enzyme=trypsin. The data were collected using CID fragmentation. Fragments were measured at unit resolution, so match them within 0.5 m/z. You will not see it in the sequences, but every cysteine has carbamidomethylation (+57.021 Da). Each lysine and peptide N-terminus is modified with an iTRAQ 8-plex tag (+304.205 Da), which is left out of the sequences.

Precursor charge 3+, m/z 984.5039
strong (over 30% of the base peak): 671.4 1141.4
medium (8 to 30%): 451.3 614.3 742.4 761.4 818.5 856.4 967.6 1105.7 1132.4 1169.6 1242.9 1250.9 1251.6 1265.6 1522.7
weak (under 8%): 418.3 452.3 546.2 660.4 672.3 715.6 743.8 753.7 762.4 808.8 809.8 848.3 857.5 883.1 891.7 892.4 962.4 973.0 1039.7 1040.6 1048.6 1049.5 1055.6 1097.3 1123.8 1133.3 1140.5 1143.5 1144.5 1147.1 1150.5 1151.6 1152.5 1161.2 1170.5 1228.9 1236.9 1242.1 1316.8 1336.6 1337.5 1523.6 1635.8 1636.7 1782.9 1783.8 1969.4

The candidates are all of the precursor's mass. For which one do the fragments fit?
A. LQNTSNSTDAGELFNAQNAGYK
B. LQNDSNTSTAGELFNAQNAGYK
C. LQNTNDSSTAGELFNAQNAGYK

A, peptide LQNTSNSTDAGELFNAQNAGYK.

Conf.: 0.99
Peak identities:
  418.3 b1
  451.3 y1
  452.3 y1 M+1
  546.2 b2
  614.3 y2
  660.4 b3
  671.4 y3
  672.3 y3 M+1
  715.6 y10^2
  742.4 y4
  761.4 b4
  762.4 b4 M+1
  818.5 b13^2
  856.4 y5
  857.5 y5 M+1
  962.4 b6
  967.6 y6-NH3
  1048.6 b17^2
  1049.5 b7
  1055.6 y7
  1105.7 b18^2
  1141.4 b19^2
  1147.1 y19^2
  1150.5 b8
  1152.5 y8-NH3
  1169.6 y8 or b20^2
  1242.1 b21-H2O^2
  1250.9 b21^2
  1265.6 b9
  1316.8 y9
  1336.6 b10
  1337.5 b10 M+1
  1522.7 b12
  1523.6 b12 M+1
  1635.8 b13
  1636.7 b13 M+1
  1782.9 b14
  1783.8 b14 M+1